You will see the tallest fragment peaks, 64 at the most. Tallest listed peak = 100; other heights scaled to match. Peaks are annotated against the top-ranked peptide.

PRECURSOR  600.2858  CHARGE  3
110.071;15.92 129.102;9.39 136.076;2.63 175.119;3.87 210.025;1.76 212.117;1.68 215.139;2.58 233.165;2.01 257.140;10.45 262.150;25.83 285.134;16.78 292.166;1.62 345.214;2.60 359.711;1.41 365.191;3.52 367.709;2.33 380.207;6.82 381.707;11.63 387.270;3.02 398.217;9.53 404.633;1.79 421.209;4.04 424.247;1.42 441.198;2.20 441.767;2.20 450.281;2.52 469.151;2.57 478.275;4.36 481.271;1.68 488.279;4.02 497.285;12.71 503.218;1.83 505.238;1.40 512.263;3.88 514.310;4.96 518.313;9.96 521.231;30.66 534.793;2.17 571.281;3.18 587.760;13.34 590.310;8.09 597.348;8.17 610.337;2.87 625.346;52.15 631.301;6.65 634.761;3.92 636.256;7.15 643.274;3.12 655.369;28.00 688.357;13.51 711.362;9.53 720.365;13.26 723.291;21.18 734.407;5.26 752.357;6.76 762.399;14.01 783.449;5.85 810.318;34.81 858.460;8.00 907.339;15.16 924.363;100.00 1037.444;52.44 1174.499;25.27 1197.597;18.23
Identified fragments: 175.119 is y1 | 262.150 is y2 | 521.231 is y5 | 636.256 is y6 | 723.291 is y7 | 810.318 is y8 | 924.363 is y9 | 1037.444 is y10 | 1174.499 is y11 | 587.760 is y11^2+ | 285.134 is b2 | 398.217 is b3 | 497.285 is b4 | 625.346 is b5 | 762.399 is b6 | 381.707 is b6^2+ | 503.218 is y5-H2O | 907.339 is y9-NH3 | 643.274 is y12-NH3^2+ | 380.207 is b3-H2O | 858.460 is b7-NH3 | 631.301 is b11-NH3^2+ | 257.140 is a2 | 597.348 is a5 | 734.407 is a6 | 365.191 is internal VQH | 478.275 is internal IVQH | 110.071 is imm(H)
Proposed peptides:
1. HFIVQHLNSSDGSDSR: 99%
Theoretical neutral mass: 1797.8394 Da; Mass error: -2.1 ppm; Share of listed intensity explained: 73%; Bonds covered: 12 of 15; Source protein: Uncharacterized protein (PPAR00522_LOCUS5650, A0A7S0YCV8); Location: 88-103; Precursor neutral mass: 1797.836 Da

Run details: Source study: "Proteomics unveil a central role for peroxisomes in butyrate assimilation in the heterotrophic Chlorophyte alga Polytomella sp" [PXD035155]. The origin of the sample is Polytomella sp. SAG 198.80. Experimental condition: strain: SAG 198.80; material: cells; medium: HAP medium with acetate (1 gC/L); time: exponential growth phase. Enzymatic digestion was performed using trypsin. Instrument used: Q Exactive HF.